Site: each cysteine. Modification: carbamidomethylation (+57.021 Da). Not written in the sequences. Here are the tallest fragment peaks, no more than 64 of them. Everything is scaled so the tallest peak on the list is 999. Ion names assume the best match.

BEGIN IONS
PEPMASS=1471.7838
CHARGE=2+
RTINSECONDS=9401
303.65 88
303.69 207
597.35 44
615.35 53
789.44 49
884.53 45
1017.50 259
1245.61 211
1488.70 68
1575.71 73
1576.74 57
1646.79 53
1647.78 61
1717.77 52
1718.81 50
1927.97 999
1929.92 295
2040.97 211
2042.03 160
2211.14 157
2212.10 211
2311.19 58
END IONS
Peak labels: 1017.50: y10 | 1245.61: y12 +LD | 1488.70: y15 +GAD | 1575.71: y16 +S | 1646.79: y17 +A | 1927.97: y20 +PIA | 2211.14: y23 +GLL | 789.44: b8 | 615.35: b6-H2O | 884.53: b9-H2O | 1647.78: y17 isotope
Sequence: FTVLTAVGLLPIAASGADLDQLMAGAEAAR
Est. probability: 60%
Alternative assignments: none in contention
Measured neutral mass: 2941.553 Da

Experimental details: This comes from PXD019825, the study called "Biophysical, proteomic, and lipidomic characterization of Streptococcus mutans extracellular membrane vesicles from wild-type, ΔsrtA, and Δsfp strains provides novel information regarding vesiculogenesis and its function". Sample source (organism): Streptococcus mutans serotype C. The sample: material: cytoplasmic membrane; medium: Terleckyj defined medium; genotype: wild type. Digestion: trypsin. The instrument was Q Exactive HF.